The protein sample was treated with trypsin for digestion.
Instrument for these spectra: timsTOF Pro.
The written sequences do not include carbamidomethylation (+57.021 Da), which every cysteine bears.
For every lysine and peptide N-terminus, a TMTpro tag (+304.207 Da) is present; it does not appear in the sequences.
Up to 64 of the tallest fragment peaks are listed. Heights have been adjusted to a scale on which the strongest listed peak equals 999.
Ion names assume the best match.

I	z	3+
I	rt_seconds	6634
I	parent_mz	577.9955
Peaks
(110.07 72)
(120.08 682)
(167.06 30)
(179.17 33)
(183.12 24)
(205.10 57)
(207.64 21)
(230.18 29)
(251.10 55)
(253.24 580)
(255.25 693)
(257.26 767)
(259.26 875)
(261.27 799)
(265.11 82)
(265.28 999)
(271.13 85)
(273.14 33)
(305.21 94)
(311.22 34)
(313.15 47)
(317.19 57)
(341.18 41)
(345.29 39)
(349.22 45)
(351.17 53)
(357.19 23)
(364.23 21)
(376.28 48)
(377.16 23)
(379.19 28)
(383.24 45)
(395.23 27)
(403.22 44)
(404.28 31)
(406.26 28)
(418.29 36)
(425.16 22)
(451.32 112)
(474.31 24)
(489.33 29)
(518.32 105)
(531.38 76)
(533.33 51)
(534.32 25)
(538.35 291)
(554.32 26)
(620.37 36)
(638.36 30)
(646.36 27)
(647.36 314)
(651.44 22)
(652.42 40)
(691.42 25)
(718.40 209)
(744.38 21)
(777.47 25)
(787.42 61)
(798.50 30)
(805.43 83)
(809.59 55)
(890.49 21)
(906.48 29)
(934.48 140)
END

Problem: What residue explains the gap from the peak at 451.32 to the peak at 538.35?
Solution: For a gap of 87.03, the match is serine (S), with residue mass 87.03.

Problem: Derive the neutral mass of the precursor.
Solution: The calculation (m/z − 1.00728) × 3 returns 1730.965 Da.

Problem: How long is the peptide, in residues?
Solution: 10 residues.

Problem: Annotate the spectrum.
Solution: {"451.32": "y1 +K", "538.35": "y2 +S", "651.44": "y3 +L", "798.50": "y4 +F", "404.28": "b1 +V", "518.32": "b2 +N", "647.36": "b3 +E", "718.40": "b4 +A", "805.43": "b5 +S", "934.48": "b6 +E", "787.42": "b5-H2O", "376.28": "a1", "906.48": "a6", "120.08": "imm(F)", "305.21": "intact tag"}

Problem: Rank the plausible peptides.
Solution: VNEASEFLSK
Reliability: confident
Could also be: -

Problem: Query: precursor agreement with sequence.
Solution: We calculate m/z 577.9973, so the error is -3.1 ppm.

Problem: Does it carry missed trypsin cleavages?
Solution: No missed cleavages.